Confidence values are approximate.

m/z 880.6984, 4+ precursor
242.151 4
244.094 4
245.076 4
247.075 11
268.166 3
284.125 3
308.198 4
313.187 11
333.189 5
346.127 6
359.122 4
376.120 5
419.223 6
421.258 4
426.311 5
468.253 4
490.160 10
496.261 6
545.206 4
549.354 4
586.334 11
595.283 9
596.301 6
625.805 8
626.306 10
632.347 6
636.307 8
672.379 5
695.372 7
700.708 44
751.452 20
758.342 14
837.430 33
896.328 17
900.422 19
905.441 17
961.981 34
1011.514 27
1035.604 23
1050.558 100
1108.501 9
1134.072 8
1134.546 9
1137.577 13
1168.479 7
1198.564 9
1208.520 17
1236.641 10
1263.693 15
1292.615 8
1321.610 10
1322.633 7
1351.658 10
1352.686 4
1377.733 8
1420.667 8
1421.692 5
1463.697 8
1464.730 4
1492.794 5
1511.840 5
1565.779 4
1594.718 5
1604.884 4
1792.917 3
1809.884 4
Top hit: AIQPDAGYYNDLVPPIGMLNNPMNAVTTKFVR
Estimated confidence: 90%
Alternatives: none close
Formula: C158H247N41O46S2; Precursor error: -1.3 ppm; Matched intensity: 44%; Order not fixed by the main ion series: A1-Q3, P4-A6, G7-Y8, Y9-D11, P14-I16, G17-M18, L19-N20, P22-M23, N24-V26, F30-R32
What each peak is: 242.151 -> internal IQ, 244.094 -> internal DAG, 268.166 -> internal PIG, 284.125 -> internal PDA, 308.198 -> internal PPI, 313.187 -> b3, 421.258 -> y3, 496.261 -> internal PPIGM, 549.354 -> y4, 596.301 -> b6, 632.347 -> y11++, 636.307 -> b7-NH3, 700.708 -> y19+++, 751.452 -> y6, 1035.604 -> y9, 1050.558 -> y19++, 1208.520 -> b11, 1263.693 -> y11, 1321.610 -> b12, 1352.686 -> y24++, 1377.733 -> y12, 1420.667 -> b13, 1604.884 -> y14, 1792.917 -> y16
Looks chimeric with: KILAPDMFTESDDMFAAYFDSAR [z=3] - 333.189 -> y3, 426.311 -> b4, 595.283 -> y5, 758.342 -> y6, 900.422 -> y8, 1594.718 -> b14

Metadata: Species: Mus musculus. Sample conditions: material: nuclear extract; extract: GFP-trap immunoprecipitate. The peptides come from proteins digested with trypsin. For these measurements the instrument was Q Exactive HF-X and fragmentation was done by HCD.